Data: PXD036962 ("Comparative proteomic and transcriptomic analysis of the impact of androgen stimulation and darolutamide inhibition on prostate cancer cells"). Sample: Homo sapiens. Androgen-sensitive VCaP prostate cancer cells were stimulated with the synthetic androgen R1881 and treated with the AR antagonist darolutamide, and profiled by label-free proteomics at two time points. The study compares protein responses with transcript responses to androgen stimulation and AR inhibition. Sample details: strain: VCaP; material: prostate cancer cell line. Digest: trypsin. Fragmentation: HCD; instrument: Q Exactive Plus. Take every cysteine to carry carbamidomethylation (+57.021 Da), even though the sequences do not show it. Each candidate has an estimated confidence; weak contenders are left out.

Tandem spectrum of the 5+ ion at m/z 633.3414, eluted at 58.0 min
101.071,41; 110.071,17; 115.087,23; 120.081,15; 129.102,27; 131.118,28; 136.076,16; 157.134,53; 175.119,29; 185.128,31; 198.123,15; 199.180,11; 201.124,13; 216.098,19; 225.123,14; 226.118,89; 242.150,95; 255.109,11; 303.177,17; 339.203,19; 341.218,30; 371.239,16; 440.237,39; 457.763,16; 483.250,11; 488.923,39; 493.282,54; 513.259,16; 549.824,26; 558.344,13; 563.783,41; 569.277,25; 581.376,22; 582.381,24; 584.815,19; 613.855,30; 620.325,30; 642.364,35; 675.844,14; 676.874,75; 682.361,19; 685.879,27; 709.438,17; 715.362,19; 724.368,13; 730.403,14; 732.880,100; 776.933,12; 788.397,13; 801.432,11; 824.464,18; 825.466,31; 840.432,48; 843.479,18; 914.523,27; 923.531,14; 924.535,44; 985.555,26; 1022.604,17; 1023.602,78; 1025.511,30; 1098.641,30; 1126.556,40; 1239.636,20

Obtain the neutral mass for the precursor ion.
Neutral mass = 5 × (m/z − 1.00728) = 3161.671 Da.

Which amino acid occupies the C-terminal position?
Arginine (R).

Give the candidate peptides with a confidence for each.
AIASLHHLAALQGSISQPQITGQGTLEHQR
ID confidence: 99%
Alternative assignments: nothing close

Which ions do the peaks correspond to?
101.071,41 Q immonium; 110.071,17 H immonium; 115.087,23 ?; 120.081,15 ?; 129.102,27 ?; 131.118,28 ?; 136.076,16 ?; 157.134,53 a2; 175.119,29 y1; 185.128,31 b2; 198.123,15 internal-QP-28; 199.180,11 ?; 201.124,13 internal-SL; 216.098,19 internal-SQ; 225.123,14 ?; 226.118,89 internal-QP; 242.150,95 ?; 255.109,11 ?; 303.177,17 y2; 339.203,19 internal-PQI; 341.218,30 ?; 371.239,16 ?; 440.237,39 y3; 457.763,16 b9^2+; 483.250,11 ?; 488.923,39 y13^3+; 493.282,54 b10^2+; 513.259,16 y9^2+; 549.824,26 b11^2+; 558.344,13 ?; 563.783,41 y10^2+; 569.277,25 y4; 581.376,22 ?; 582.381,24 ?; 584.815,19 ?; 613.855,30 b12^2+; 620.325,30 y11^2+; 642.364,35 b13^2+; 675.844,14 y12-17^2+; 676.874,75 b14-18^2+; 682.361,19 y5; 685.879,27 b14^2+; 709.438,17 ?; 715.362,19 ?; 724.368,13 y13-17^2+; 730.403,14 b7; 732.880,100 y13^2+; 776.933,12 b16-18^2+; 788.397,13 y14-17^2+; 801.432,11 ?; 824.464,18 ?; 825.466,31 b8-18; 840.432,48 y7; 843.479,18 b8; 914.523,27 b9; 923.531,14 ?; 924.535,44 ?; 985.555,26 b10; 1022.604,17 ?; 1023.602,78 ?; 1025.511,30 y9; 1098.641,30 b11; 1126.556,40 y10; 1239.636,20 y11
Probably co-isolated: LQVVDQPLPVR (2+, m/z 632.38): b2 242.150, b3 341.218, y3 371.239, y5 581.376, y6 709.438, y7 824.464, y8 923.531, y9 1022.604